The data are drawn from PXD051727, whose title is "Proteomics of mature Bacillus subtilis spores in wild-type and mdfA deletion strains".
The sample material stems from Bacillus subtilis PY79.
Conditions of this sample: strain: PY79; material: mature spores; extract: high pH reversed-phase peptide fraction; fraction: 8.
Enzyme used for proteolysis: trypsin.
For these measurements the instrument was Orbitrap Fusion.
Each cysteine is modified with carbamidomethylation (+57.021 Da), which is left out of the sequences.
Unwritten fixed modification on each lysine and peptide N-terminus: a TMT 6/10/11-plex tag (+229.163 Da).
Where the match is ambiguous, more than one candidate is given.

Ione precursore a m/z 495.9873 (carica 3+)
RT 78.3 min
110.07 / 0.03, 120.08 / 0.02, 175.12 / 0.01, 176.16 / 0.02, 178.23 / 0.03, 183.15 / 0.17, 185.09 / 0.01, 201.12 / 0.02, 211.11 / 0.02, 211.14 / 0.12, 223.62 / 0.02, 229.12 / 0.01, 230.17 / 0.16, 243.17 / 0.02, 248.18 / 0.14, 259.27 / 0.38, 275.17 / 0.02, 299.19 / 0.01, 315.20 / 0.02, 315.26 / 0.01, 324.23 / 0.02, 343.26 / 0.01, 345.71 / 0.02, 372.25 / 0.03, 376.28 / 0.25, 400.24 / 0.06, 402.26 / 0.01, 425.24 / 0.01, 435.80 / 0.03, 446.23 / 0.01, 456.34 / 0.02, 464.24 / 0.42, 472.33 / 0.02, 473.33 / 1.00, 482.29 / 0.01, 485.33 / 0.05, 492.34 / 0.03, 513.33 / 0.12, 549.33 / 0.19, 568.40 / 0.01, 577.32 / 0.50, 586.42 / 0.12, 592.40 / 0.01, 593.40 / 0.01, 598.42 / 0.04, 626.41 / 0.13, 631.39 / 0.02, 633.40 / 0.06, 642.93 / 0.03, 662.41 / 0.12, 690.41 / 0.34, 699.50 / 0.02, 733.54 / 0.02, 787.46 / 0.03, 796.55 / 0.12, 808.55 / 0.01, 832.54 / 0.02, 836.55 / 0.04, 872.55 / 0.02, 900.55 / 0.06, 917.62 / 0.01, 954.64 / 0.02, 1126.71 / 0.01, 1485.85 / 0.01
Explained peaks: 376.28 (y1 +K), 473.33 (y2 +P), 586.42 (y3 +L), 699.50 (y4 +I), 796.55 (y5 +P), 464.24 (b2 +SM(ox)), 577.32 (b3 +L), 690.41 (b4 +I), 787.46 (b5 +P), 900.55 (b6 +I), 568.40 (y3-H2O), 400.24 (b2-CH4SO), 446.23 (b2-H2O), 513.33 (b3-CH4SO), 626.41 (b4-CH4SO), 836.55 (b6-CH4SO), 549.33 (a3), 662.41 (a4), 872.55 (a6), 183.15 (int(IP-CO)), 211.14 (int(IP)), 324.23 (int(LIP)), 230.17 (cleaved tag)
Likeliest peptide: SM(ox)LIPILPK
Estimated confidence: 0.99
Close rivals: none close
Mods: oxidation on M2
Elemental formula: C64[13C]8H126N12[15N]2O16S
Monoisotopic mass: 1484.9406 Da
Error: -0.4 ppm
Share of listed intensity explained: 76%
Bonds covered: 7 of 8
Species: Bacillus subtilis
Peptide ends: one end was not made by the enzyme